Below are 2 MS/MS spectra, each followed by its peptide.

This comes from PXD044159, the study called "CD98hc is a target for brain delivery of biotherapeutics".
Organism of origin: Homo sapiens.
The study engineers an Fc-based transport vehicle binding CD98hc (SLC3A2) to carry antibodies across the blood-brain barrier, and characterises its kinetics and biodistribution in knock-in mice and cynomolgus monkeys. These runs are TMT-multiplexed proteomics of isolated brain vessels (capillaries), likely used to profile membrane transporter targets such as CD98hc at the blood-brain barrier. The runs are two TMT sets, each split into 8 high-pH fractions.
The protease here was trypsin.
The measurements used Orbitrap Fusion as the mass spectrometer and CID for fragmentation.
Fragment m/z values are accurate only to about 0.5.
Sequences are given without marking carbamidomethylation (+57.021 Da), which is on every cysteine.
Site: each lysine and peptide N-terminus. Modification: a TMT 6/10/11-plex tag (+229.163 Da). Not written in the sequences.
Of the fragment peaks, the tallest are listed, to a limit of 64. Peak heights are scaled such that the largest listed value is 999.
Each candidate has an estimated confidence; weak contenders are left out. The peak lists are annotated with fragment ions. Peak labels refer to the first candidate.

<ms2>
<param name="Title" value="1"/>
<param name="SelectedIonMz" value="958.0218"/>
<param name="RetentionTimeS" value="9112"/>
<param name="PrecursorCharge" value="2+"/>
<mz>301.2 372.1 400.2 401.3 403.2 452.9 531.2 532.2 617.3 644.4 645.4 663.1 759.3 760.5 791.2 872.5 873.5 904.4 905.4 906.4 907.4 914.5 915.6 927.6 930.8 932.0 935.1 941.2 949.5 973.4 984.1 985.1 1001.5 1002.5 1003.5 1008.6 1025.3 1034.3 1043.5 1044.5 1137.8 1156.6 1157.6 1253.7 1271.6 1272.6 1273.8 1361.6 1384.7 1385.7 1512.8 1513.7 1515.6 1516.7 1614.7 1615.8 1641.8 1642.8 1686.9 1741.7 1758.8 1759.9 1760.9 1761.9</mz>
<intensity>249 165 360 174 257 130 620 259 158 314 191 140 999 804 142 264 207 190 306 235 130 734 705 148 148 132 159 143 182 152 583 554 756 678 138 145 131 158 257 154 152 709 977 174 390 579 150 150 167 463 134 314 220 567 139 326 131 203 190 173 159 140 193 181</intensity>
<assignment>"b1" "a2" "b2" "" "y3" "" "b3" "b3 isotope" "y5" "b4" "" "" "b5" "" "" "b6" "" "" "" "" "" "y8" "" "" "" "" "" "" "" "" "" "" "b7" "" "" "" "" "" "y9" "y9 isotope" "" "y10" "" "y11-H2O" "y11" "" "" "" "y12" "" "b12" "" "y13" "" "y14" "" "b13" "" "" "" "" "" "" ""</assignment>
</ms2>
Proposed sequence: AVMIDLEPTVVDEVR
Probability correct: 99%

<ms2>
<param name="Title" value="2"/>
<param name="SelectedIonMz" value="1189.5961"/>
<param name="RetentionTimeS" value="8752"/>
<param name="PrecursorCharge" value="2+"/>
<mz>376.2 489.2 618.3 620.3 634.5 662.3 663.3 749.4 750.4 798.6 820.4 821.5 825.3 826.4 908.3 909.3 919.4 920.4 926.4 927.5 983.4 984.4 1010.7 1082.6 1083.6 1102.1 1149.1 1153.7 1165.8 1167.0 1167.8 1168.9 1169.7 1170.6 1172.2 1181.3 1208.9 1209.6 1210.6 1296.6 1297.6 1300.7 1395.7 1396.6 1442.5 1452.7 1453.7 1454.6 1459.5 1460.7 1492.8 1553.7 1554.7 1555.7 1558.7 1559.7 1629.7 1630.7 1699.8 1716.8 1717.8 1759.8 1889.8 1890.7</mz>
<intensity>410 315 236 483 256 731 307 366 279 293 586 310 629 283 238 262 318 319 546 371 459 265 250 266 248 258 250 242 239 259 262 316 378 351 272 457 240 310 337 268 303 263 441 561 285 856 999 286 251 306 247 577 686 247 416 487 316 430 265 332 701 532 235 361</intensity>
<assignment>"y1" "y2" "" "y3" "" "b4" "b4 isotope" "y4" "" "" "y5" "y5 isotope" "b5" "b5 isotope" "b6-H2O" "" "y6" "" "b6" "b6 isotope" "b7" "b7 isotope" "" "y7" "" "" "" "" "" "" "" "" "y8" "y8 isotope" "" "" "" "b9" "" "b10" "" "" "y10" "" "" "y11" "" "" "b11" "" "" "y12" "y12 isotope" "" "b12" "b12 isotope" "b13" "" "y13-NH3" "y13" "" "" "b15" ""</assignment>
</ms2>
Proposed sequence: DSTEYTGPESYVAEMIK
Probability correct: 99%